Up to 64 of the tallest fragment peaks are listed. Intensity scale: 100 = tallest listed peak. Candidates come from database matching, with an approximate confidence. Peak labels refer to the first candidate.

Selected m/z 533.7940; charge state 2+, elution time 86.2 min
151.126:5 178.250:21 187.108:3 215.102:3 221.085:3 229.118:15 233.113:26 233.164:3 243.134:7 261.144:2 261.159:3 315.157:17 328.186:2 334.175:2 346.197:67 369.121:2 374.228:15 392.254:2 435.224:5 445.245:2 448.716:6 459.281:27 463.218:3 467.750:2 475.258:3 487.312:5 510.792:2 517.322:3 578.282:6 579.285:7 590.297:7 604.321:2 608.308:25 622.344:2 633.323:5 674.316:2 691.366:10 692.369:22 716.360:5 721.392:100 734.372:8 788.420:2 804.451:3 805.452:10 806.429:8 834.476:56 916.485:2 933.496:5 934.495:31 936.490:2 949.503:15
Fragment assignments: {"233.113": "y2 +DV", "346.197": "y3 +I", "459.281": "y4 +I", "622.344": "y5 +Y", "806.429": "y7 +PS", "261.159": "b2 +FL", "445.245": "b4 +PS", "608.308": "b5 +Y", "721.392": "b6 +I", "834.476": "b7 +I", "949.503": "b8 +D", "215.102": "y2-H2O", "328.186": "y3-H2O", "691.366": "y6-H2O", "788.420": "y7-H2O", "590.297": "b5-H2O", "233.164": "a2", "229.118": "ID internal"}
Leading candidate: FLPSYIIDV
Estimated confidence: 99%
Next best: none found
PTMs: none
Error: -1.1 ppm
Precursor neutral mass: 1065.573 Da
Residues whose order the peaks leave open: F1-L2, P3-S4
Probably mixed in: YLTAEILEL (2+), giving y2 261.144, y3 374.228, y4 487.312, b5 578.282, b7 804.451, b8 933.496

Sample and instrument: The sample comes from Homo sapiens. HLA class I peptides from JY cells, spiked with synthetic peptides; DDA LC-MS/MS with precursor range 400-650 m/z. Experimental condition: strain: JY cell line. Protease: none. The experiment used CID for fragmentation.